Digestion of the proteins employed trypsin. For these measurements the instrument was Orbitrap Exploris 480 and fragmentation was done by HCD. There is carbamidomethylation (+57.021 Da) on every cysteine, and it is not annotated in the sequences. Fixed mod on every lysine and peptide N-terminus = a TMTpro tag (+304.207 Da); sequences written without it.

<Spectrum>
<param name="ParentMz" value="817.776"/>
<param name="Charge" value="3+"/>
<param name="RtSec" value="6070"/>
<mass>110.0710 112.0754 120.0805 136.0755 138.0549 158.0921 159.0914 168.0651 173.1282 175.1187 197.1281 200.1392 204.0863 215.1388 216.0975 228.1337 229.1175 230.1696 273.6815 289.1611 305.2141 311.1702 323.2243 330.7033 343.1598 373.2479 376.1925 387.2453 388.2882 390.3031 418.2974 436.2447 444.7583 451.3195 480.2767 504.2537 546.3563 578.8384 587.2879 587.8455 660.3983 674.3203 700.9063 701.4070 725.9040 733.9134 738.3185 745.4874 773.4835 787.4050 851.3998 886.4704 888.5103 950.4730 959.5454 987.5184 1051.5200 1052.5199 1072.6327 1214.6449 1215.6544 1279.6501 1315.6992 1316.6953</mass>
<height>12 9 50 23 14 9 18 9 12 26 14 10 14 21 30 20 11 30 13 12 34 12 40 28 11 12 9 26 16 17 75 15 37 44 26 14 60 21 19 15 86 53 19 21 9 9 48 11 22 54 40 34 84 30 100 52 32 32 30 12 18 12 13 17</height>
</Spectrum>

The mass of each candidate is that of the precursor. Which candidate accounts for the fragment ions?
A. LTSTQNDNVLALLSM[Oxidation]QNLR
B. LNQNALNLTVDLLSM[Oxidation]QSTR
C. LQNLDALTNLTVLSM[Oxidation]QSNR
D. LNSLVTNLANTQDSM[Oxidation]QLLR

LQNLDALTNLTVLSM[Oxidation]QSNR, candidate C. b and y ions that find a matching peak: 3 for A, 3 for B, 15 for C and 2 for D.

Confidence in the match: confident, 99%
Marked peaks:
b6+: 959.5454
b3+: 660.3983
b5+: 888.5103
b1+: 418.2974
b2+: 546.3563
y7-CH4SO+: 787.4050
y6-CH4SO+: 674.3203
y9-CH4SO+: 987.5184
y6+: 738.3185
y7+: 851.3998
y8-CH4SO+: 886.4704
tag ion: 305.2141
y9+ 13C: 1052.5199
y9+: 1051.5200
b7+: 1072.6327
y8+: 950.4730
TN internal: 216.0975
y1+: 175.1187
b4+: 773.4835
LT internal: 215.1388
NL internal: 228.1337
y5-CH4SO+: 587.2879
y11-CH4SO+ 13C: 1215.6544
a1+: 390.3031
y12-CH4SO+ 13C: 1316.6953
y4+: 504.2537
LT-H2O internal: 197.1281
y12-CH4SO+: 1315.6992
y2+: 289.1611
y11-CH4SO+: 1214.6449
LD internal: 229.1175
NLD internal: 343.1598
a4+: 745.4874
NL-CO internal: 200.1392
y1-NH3+: 158.0921
y3+: 376.1925